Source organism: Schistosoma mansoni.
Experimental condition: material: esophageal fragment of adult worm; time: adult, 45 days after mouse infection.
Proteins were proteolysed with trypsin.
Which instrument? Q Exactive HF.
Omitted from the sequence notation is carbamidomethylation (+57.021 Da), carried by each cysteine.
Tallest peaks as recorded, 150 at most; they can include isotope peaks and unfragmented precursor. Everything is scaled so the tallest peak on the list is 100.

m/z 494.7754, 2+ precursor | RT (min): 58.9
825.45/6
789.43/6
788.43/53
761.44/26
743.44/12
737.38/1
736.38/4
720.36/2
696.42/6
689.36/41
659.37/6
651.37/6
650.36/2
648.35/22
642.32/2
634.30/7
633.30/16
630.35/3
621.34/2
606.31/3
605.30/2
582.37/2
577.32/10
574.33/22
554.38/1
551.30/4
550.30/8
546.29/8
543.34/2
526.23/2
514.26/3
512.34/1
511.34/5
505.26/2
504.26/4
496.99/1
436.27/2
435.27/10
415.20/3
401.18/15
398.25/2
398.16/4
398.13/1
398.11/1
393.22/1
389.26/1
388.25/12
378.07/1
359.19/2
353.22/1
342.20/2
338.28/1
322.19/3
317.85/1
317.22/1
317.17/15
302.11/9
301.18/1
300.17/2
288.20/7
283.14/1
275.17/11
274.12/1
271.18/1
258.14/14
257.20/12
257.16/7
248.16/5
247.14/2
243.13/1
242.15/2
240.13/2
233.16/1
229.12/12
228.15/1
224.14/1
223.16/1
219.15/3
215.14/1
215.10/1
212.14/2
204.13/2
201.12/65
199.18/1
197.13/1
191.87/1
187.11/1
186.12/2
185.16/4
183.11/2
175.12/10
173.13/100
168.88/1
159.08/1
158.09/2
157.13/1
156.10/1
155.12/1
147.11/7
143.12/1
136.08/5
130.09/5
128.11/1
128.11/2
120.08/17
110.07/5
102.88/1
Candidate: SLVDWIQK
P(correct): 99%
Alternative assignments: n/a
PTMs: none; Intensity explained: 53%; Source protein: UBX domain-containing protein 4 (A0A3Q0KDE0); Taxon: Schistosoma mansoni; Measured neutral mass: 987.536 Da; Residues the ladder does not order: S1-L2
Identified fragments:
* 147.11 = y1
* 275.17 = y2
* 388.25 = y3
* 574.33 = y4
* 689.36 = y5
* 788.43 = y6
* 201.12 = b2
* 130.09 = y1-NH3
* 257.16 = y2-H2O
* 258.14 = y2-NH3
* 183.11 = b2-H2O
* 173.13 = a2
* 187.11 = internal VD-CO
* 215.10 = internal VD
* 242.15 = internal IQ
* 274.12 = internal DW-CO
* 300.17 = internal WI
* 302.11 = internal DW
* 401.18 = internal VDW
* 415.20 = internal DWI
* 514.26 = internal LVDW
* 301.18 = internal WI isotope
* 389.26 = y3 isotope
* 789.43 = y6 isotope
Likely co-fragmented peptide: ARFEELNADLFR/3 at m/z 494.25, with y1 175.12, b2 228.15, y2 322.19, y3 435.27, b4 504.26, y4 550.30, y5 621.34, b5 633.30